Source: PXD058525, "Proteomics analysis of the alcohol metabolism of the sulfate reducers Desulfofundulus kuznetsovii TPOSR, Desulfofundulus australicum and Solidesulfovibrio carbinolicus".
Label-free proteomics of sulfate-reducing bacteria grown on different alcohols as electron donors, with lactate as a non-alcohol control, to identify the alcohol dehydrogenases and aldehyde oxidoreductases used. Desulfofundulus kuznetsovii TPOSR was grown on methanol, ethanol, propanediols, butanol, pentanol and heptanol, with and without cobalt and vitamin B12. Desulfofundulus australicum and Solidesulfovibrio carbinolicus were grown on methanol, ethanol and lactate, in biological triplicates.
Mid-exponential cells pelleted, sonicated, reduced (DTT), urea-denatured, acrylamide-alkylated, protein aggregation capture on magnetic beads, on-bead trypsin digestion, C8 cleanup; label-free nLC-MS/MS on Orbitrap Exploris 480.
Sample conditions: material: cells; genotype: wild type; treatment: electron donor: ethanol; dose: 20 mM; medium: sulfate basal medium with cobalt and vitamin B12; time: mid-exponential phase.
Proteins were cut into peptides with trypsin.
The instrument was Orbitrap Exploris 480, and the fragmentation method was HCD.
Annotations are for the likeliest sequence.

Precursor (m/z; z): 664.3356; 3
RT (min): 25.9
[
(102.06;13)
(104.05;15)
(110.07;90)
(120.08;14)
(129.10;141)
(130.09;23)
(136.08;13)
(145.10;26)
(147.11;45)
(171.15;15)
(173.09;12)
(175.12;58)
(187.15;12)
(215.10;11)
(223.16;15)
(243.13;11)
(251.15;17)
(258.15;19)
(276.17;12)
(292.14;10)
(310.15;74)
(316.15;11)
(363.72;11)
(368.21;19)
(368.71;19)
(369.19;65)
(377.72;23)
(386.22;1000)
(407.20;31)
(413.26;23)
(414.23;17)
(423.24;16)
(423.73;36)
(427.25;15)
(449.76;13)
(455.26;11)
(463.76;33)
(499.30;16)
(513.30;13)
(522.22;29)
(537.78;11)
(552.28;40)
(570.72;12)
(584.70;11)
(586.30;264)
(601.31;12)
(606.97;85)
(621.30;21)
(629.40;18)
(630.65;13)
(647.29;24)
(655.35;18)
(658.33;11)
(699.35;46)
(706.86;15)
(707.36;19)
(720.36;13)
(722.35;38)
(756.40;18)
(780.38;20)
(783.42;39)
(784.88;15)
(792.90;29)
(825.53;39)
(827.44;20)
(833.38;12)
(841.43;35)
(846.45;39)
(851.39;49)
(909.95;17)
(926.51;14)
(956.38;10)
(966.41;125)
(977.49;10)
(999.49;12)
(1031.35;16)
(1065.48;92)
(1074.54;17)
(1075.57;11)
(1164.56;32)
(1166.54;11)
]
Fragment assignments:
147.11  y1
407.20  y3
522.22  y4
621.30  y5
722.35  y6
851.39  y7
966.41  y8
1065.48  y9
1164.56  y10
720.36  y12^2
784.88  y13^2
841.43  y14^2
909.95  y15^2
606.97  y15^3
630.65  y16^3
173.09  b2
310.15  b3
423.24  b4
552.28  b5
699.35  b6
827.44  b7
414.23  b7^2
926.51  b8
463.76  b8^2
513.30  b9^2
792.90  b14^2
129.10  y1-H2O
130.09  y1-NH3
258.15  y2-H2O
833.38  y7-H2O
292.14  b3-H2O
145.10  a2
658.33  precursor-H2O^3
316.15  int. TVD
102.06  immonium E
104.05  immonium M
110.07  immonium H
120.08  immonium F
Suggested sequence: TAHLEFKVVDETVDMEK
Match confidence: 0.99
Alternative assignments: none
Mods: none
Formula: C87H139N21O30S
Monoisotopic mass: 1989.9717 Da
Precursor error: +6.6 ppm
Intensity explained: 39%
Cleavages seen: 15 of 16
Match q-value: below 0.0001
Neutral mass: 1989.985 Da
Stretches of unproven order: M15-E16